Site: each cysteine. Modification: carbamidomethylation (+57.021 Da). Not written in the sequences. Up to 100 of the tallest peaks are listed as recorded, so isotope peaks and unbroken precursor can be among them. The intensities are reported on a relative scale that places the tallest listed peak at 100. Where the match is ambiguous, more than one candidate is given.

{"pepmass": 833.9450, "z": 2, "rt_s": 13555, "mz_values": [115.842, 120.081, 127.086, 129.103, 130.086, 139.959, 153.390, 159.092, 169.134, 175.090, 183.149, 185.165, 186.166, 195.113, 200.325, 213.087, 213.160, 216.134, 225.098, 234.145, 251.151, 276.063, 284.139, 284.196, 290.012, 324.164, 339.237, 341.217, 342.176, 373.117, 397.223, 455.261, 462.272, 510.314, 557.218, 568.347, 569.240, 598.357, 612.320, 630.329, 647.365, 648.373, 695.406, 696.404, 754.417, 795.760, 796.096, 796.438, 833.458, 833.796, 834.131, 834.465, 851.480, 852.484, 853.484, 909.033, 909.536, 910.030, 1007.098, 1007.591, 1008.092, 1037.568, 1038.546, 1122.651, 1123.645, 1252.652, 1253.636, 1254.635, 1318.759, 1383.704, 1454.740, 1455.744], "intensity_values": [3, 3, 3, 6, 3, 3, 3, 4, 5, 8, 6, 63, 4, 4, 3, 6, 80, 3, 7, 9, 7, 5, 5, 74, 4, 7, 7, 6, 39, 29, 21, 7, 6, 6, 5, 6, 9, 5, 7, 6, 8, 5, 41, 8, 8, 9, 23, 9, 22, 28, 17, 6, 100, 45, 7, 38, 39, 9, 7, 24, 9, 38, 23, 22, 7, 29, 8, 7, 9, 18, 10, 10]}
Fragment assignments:
* 342.176 = y3 +HSV
* 455.261 = y4 +L
* 568.347 = y5 +L
* 754.417 = y6 +W
* 851.480 = y7 +P
* 1037.568 = y8 +W
* 1252.652 = y11 +GSA
* 1383.704 = y12 +M
* 1454.740 = y13 +A
* 213.160 = b2 +LV
* 284.196 = b3 +A
* 630.329 = b7
* 324.164 = y3-H2O
* 397.223 = b4-H2O
* 612.320 = b7-H2O
* 185.165 = a2
* 225.098 = int HS
* 251.151 = int LH
* 284.139 = int WP
* 647.365 = int PWLLH
* 159.092 = imm. W
* 186.166 = a2 isotope
* 648.373 = int PWLLH isotope
* 852.484 = y7 isotope
* 853.484 = y7 2nd isotope
* 1455.744 = y13 isotope
Peptide matches:
- LVAMGSAWPWLLHSV: very high
Calculated mass: 1665.8701 Da
Intensity explained: 54%
From protein: General transcription factor 3C polypeptide 1 (GTF3C1, Q12789)
Residues: 1803-1817
Protein's organism: Homo sapiens
Stretches of unproven order: L1-V2, G5-A7, H13-V15

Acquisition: Sample organism: Homo sapiens. Sample conditions: material: peripheral blood mononuclear cell nuclear extract; treatment: none (nuclear proteome); extract: nuclear extract, FASP digest; method: label-free, SAX fractionation; fraction: SAX pH 4. Fragmented by HCD.